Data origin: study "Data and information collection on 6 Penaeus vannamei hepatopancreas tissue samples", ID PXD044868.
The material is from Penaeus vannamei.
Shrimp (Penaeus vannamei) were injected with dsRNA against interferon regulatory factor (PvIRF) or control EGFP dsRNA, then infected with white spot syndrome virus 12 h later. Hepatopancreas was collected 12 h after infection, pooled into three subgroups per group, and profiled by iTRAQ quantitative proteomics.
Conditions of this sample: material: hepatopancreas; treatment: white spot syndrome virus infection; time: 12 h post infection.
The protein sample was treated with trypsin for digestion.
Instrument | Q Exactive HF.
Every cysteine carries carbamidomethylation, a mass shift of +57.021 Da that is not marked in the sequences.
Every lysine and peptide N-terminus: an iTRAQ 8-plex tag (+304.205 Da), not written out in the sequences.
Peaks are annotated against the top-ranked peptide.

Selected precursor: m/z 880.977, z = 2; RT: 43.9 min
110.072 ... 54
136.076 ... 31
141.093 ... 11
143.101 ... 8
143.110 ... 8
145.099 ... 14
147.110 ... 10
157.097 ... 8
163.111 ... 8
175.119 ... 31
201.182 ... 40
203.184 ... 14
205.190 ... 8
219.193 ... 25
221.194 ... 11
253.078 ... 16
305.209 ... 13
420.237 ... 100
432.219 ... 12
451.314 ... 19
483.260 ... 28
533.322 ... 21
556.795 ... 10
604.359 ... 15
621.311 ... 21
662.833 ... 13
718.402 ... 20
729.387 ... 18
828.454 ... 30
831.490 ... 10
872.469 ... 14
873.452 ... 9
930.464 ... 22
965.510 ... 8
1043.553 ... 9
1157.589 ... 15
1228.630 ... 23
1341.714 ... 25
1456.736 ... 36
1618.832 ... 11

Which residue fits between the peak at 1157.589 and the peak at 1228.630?
Peak-to-peak difference 71.041; matches alanine (A), residue mass 71.037.

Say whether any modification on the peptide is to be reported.
Negative.

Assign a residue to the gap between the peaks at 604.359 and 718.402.
Subtraction gives 114.043, which matches the residue mass of asparagine (N) (114.043).

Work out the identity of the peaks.
175.119 = y1 +R, 432.219 = y3 +QE, 873.452 = y7, 930.464 = y8 +G, 1043.553 = y9 +L, 1157.589 = y10 +N, 1228.630 = y11 +A, 1341.714 = y12 +I, 420.237 = b1 +D, 533.322 = b2 +I, 604.359 = b3 +A, 718.402 = b4 +N, 831.490 = b5 +L, 872.469 = precursor-NH3++

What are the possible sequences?
1. DIANLGAQLEQER - secure

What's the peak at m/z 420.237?
m/z 420.237: b1, the first residue (D), charge 1+.